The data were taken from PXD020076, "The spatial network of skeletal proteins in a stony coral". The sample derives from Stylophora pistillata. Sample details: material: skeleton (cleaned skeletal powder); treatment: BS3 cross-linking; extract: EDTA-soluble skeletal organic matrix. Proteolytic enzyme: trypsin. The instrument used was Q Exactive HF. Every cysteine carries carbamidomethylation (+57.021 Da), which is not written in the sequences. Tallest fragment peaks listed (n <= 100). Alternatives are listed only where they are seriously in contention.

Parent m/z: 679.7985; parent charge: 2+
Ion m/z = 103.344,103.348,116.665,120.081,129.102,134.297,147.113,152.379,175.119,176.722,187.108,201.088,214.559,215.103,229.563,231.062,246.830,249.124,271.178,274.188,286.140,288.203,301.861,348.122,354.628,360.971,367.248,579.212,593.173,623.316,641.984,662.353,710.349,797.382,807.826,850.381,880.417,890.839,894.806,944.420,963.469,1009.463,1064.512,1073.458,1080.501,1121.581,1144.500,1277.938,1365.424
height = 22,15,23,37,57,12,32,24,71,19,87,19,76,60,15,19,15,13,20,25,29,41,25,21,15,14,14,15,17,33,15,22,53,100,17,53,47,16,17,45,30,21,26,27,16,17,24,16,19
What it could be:
  DVAEM[Oxidation]SSGEYVR: 0.99
Formula: C55H87N15O23S; Calculated mass: 1357.5820 Da; Error: +0.3 ppm; Bond coverage: 8 of 11; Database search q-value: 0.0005; Order not fixed by the main ion series: D1-V2, G8-Y10
Labelled peaks:
175.119,y1
274.188,y2
623.316,y5
710.349,y6
797.382,y7
944.420,y8
1073.458,y9
1144.500,y10
215.103,b2
286.140,b3
880.417,y8-CH4SO
1009.463,y9-CH4SO
1080.501,y10-CH4SO
187.108,a2
348.122,internal AEM[Oxidation]